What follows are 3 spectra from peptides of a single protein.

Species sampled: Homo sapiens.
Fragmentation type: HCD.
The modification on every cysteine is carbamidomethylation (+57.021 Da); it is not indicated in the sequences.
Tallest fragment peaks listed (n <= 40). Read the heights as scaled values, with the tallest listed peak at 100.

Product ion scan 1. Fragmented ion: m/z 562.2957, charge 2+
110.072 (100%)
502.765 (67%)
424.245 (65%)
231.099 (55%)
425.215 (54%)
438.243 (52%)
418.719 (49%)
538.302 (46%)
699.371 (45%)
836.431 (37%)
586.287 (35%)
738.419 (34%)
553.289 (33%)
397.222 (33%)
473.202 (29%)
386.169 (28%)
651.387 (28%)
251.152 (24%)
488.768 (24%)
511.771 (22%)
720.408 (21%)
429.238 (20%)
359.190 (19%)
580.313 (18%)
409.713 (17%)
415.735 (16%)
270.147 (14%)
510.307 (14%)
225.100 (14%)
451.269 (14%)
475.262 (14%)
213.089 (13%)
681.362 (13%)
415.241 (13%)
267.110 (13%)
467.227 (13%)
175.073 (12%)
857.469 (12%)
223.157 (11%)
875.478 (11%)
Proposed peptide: SSLHLLSHET (99%)
Annotation: 386.169: y3 | 473.202: y4 | 586.287: y5 | 699.371: y6 | 836.431: y7 | 418.719: y7++ | 475.262: y8++ | 175.073: b2 | 425.215: b4 | 538.302: b5 | 651.387: b6 | 738.419: b7 | 875.478: b8 | 438.243: b8++ | 502.765: b9++ | 231.099: y2-H2O | 681.362: y6-H2O | 409.713: y7-H2O++ | 270.147: b3-H2O | 720.408: b7-H2O | 857.469: b8-H2O | 429.238: b8-H2O++ | 397.222: a4 | 510.307: a5 | 553.289: parent-H2O++ | 223.157: LH-CO internal | 225.100: SH internal | 251.152: LH internal | 267.110: HE internal | 451.269: SLHL internal | 467.227: LSHE internal | 110.072: immonium H

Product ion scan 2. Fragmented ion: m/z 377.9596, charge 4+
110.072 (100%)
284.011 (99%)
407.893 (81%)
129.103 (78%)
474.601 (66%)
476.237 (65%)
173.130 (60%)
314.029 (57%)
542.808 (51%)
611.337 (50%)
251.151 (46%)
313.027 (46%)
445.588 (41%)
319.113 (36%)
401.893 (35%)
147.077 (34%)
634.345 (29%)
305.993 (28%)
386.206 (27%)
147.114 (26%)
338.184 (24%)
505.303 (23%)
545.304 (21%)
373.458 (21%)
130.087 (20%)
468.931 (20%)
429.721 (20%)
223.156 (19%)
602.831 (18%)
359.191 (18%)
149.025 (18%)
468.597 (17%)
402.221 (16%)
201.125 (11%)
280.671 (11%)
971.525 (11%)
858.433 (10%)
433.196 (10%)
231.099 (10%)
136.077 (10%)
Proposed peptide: SSLHLLSHETKIGS (99%)
Annotation: 505.303: y5 | 634.345: y6 | 386.206: y7++ | 858.433: y8 | 429.721: y8++ | 971.525: y9 | 542.808: y10++ | 611.337: y11++ | 407.893: y11+++ | 445.588: y12+++ | 474.601: y13+++ | 468.597: b13+++ | 147.077: a2 | 373.458: parent-H2O++++ | 173.130: SL-CO internal | 201.125: SL internal | 223.156: LH-CO internal | 231.099: ET internal | 251.151: LH internal | 338.184: SLH internal | 110.072: immonium H | 468.931: b13+++ isotope

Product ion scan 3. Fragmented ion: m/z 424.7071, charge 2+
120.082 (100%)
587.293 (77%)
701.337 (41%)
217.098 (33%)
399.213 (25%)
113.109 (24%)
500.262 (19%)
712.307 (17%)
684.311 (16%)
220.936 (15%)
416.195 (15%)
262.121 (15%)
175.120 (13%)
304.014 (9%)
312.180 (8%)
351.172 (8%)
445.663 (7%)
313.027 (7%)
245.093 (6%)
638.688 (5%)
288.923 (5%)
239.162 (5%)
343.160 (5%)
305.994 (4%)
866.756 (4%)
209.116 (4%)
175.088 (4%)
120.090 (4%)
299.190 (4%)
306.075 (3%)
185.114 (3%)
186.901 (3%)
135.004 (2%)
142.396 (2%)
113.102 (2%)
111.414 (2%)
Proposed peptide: FNSTSHR (99%)
Annotation: 175.120: y1 | 312.180: y2 | 399.213: y3 | 500.262: y4 | 587.293: y5 | 701.337: y6 | 351.172: y6++ | 262.121: b2 | 684.311: y6-NH3 | 245.093: b2-NH3 | 416.195: parent-NH3++ | 120.082: immonium F

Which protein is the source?
Centrosomal protein 43 (CEP43, O95684).

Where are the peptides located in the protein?
SSLHLLSHET (215-224), SSLHLLSHETKIGS (215-228), FNSTSHR (341-347).

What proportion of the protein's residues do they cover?
Covered: 21 of 399 residues = 5%.